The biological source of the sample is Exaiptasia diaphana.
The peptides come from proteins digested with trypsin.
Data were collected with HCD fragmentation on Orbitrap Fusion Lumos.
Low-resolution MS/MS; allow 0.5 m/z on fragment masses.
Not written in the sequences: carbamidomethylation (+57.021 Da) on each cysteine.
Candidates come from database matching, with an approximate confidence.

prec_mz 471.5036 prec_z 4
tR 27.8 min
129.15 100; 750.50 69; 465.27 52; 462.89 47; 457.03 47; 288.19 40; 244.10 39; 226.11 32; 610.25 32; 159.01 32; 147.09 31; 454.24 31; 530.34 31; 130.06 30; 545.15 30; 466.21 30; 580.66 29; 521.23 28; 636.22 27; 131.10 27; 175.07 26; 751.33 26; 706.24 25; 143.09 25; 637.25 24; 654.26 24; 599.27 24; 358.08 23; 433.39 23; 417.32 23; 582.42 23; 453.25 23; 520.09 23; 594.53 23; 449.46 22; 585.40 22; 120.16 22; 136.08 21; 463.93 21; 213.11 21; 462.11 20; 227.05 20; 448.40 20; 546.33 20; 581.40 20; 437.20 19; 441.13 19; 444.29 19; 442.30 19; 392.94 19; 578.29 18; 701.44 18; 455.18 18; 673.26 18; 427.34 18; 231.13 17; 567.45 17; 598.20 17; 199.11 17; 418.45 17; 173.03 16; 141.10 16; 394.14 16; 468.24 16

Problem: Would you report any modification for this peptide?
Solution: No modifications to list.

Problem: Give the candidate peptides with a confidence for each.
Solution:
* TGPKPELTEEQKQEIR (confidence 0.99)

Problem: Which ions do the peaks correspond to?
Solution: 159.01: b2, 175.07: y1, 288.19: y2, 417.32: y3, 453.25: a5, 468.24: b9-H2O++ or y11+++, 530.34: y8++, 545.15: y4, 580.66: y9++, 610.25: b6, 673.26: y5, 750.50: y12++

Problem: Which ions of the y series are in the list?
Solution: y1, y2, y3, y4, y5, y8, y9 and y12.

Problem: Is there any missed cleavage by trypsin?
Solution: The chain stayed uncut after K12, which makes 1.

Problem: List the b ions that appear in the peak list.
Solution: b2 and b6.